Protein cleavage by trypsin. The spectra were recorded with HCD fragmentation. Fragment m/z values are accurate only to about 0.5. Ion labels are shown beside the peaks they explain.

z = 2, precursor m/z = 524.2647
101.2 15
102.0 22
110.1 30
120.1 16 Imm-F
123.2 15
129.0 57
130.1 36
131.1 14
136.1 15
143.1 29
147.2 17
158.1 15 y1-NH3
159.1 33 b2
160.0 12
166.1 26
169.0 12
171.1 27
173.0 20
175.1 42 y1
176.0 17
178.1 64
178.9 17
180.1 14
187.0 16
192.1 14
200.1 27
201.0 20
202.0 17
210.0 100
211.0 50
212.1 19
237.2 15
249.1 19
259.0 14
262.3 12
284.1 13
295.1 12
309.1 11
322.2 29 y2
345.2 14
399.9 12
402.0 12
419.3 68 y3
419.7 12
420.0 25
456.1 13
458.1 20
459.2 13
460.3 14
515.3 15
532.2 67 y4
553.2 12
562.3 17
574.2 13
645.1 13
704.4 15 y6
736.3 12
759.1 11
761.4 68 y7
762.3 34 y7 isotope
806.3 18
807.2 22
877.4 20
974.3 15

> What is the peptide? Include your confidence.
TGQGGDIPFR (0.99)

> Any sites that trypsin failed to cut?
Count: 0.